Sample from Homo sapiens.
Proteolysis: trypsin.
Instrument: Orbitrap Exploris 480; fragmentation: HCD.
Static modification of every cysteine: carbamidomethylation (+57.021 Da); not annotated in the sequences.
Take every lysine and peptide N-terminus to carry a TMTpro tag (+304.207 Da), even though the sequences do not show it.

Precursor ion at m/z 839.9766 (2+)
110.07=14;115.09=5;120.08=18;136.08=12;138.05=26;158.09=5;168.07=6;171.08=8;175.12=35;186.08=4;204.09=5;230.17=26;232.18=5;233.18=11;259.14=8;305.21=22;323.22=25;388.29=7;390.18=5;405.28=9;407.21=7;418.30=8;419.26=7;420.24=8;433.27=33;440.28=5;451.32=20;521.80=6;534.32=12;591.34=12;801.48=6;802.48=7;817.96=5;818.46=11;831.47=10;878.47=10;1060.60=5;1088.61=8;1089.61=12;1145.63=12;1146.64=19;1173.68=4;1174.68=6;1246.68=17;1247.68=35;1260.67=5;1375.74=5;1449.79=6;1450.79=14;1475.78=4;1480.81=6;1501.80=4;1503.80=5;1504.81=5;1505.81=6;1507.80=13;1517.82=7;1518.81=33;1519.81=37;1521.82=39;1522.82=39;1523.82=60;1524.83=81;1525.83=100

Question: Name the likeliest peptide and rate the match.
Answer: {"QTGPISATLVMTR": "confident, 99%"}

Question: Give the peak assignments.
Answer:
y1 175.12
b1 433.27
tag ion 305.21
y12 1246.68
y11 1145.63
b3 591.34
b2 534.32
parent-NH3 2+ 831.47
y8 878.47
a1 405.28
y10 1088.61
y2-NH3 259.14
y3 407.21
b5 801.48
b9 isotope 1174.68
y1-NH3 158.09
b8 1060.60
y3-NH3 390.18
b9 1173.68

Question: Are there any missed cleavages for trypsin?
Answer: None.